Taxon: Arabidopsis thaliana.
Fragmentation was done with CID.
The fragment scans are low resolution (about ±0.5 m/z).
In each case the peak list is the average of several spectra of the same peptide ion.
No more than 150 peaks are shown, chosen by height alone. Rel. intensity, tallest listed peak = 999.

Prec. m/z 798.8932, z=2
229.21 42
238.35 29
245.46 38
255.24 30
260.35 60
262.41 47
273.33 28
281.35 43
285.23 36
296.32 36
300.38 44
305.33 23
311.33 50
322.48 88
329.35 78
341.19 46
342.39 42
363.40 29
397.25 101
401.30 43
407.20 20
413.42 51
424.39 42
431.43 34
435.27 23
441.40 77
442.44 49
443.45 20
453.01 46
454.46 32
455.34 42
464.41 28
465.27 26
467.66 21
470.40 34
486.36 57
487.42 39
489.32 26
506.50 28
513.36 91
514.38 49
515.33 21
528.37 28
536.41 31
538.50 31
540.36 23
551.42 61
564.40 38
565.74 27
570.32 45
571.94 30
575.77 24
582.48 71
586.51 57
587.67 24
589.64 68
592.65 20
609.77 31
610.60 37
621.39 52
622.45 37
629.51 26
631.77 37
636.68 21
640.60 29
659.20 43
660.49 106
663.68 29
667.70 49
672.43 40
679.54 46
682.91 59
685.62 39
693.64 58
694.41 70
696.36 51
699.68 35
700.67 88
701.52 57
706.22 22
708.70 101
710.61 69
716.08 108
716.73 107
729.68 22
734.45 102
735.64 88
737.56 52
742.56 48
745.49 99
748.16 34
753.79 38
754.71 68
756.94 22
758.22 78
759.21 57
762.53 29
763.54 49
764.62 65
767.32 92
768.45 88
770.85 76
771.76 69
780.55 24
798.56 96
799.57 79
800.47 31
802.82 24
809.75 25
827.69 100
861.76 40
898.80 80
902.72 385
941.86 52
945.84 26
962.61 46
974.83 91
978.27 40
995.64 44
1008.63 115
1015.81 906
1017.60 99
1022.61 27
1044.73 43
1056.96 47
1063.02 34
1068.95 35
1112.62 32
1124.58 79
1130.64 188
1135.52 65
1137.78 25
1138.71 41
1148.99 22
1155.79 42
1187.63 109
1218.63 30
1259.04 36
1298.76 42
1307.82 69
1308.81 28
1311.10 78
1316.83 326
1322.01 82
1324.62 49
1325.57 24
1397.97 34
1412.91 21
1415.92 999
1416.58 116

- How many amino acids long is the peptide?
  A total of 15 residues.

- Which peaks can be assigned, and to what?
  281.35 y2, 582.48 y5, 1008.63 y9, 1155.79 y10, 329.35 b4, 660.49 b7, 902.72 b9, 1015.81 b10, 1130.64 b11, 1187.63 b12, 1316.83 b13, 1415.92 b14, 1307.82 y12-18, 311.33 b4-18, 424.39 b5-18, 1298.76 b13-18, 1308.81 y12-18 isotope

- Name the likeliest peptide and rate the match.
  1. [+42.0106]-AGTGLFAEILDGEVY, very strong

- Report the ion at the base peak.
  The peak at m/z 1415.92 is the ion b14, which here means the first 14 residues (AGTGLFAEILDGEV), charge 1+.

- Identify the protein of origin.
  NADP-dependent glyceraldehyde-3-phosphate dehydrogenase (ALDH11A3, Q1WIQ6), residues 2 to 16.

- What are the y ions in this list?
  y2, y5, y9 and y10.